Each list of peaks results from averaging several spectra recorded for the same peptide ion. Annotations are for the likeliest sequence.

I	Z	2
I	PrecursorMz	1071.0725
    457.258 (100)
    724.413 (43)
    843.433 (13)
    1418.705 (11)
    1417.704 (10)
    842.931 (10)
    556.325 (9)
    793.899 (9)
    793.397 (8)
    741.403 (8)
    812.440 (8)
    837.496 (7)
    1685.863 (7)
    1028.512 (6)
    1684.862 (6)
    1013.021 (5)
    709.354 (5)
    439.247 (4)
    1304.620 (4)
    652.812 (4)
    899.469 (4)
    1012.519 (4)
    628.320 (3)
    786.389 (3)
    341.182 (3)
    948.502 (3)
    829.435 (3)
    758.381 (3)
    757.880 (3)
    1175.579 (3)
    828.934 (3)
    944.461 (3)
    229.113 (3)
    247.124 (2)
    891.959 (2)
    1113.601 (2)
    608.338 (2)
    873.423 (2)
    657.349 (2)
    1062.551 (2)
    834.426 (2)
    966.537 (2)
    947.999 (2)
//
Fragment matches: 247.124 y2 | 457.258 y4 | 556.325 y5 | 724.413 y7 | 837.496 y8 | 966.537 y9 | 1113.601 y10 | 628.320 b5 | 741.403 b6 | 812.440 b7 | 899.469 b8 | 1028.512 b9 | 1175.579 b10 | 1304.620 b11 | 652.812 b11²⁺ | 1417.704 b12 | 709.354 b12²⁺ | 757.880 b13²⁺ | 793.397 b14²⁺ | 1684.862 b15 | 842.931 b15²⁺ | 947.999 b17²⁺ | 1012.519 b18²⁺ | 229.113 y2-H2O | 439.247 y4-H2O | 834.426 b15-NH3²⁺ | 1062.551 parent-NH3²⁺ | 758.381 b13²⁺ M+1 | 793.899 b14²⁺ M+1 | 843.433 b15²⁺ M+1 | 948.502 b17²⁺ M+1 | 1013.021 b18²⁺ M+1 | 1418.705 b12 M+1 | 1685.863 b15 M+1
Candidate: KQIEEIASEFELPAVPLEV
Confidence: 99%
Other contenders: n/a
Mods: none
Molecular formula: C98H157N21O32
Calculated mass: 2140.1304 Da
Intensity explained: 93%
Backbone bonds with an ion: 13 of 18
Residues whose order the peaks leave open: K1-E5, P16-L17

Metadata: Sample origin: Zea mays. Fragmented by CID.